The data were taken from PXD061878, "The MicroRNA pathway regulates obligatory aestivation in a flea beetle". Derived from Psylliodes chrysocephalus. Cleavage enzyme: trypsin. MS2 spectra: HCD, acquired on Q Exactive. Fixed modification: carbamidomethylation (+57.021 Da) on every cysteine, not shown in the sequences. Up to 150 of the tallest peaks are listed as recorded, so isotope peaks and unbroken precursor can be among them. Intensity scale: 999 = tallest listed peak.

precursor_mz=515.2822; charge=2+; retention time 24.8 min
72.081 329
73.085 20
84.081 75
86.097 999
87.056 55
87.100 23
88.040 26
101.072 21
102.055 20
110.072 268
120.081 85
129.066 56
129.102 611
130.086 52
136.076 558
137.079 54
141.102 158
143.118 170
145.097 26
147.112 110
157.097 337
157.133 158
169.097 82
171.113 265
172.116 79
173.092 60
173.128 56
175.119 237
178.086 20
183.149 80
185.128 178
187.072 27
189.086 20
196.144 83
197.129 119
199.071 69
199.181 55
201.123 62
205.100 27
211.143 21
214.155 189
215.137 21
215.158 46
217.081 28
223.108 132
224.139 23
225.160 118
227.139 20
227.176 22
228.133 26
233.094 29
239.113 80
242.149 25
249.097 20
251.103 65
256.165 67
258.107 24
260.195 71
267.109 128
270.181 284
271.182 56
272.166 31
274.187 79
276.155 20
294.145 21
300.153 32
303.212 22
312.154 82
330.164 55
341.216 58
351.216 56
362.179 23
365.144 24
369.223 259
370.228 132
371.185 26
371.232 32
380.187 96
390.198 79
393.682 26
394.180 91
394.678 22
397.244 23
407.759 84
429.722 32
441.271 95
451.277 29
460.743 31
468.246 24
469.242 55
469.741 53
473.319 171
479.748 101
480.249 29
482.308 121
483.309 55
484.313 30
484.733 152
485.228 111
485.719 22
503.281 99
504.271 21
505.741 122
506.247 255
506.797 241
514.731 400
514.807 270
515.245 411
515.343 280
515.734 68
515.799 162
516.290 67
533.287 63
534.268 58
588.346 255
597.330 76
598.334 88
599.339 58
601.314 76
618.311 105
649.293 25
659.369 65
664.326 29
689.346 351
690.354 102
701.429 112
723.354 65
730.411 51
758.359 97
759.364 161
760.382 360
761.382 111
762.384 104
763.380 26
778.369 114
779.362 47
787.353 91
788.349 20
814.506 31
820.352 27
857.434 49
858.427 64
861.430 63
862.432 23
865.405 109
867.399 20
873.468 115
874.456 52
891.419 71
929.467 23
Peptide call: GVLAADINEK
Probability correct: 99%
Theoretical neutral mass: 1028.5502 Da
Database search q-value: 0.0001
Source protein: Alcohol dehydrogenase (PSYICH_LOCUS6106, A0A9P0CR69)
Residues: 45-54
Species: Psylliodes chrysocephalus
Measured neutral mass: 1028.550 Da
Stretches of unproven order: G1-V2
Identified fragments:
147.112,y1 +K
276.155,y2 +E
390.198,y3 +N
503.281,y4 +I
618.311,y5 +D
689.346,y6 +A
760.382,y7 +A
873.468,y8 +L
157.097,b2 +GV
270.181,b3 +L
341.216,b4 +A
130.086,y1-NH3
129.102,a2
256.165,internal LAA
258.107,internal AAD
300.153,internal ADI
72.081,Imm-V
84.081,Imm-K-NH3
86.097,Imm-L/I
87.056,Imm-N
88.040,Imm-D
102.055,Imm-E
73.085,Imm-V isotope
87.100,Imm-L/I isotope
271.182,b3 isotope
690.354,y6 isotope
761.382,y7 isotope
762.384,y7 2nd isotope
Likely interfering peptide: ESLIDGIKR/2 at m/z 515.80, with y1 175.119, b2 217.081, y2 303.212, b3 330.164, y4 473.319, y5 588.346, y6 701.429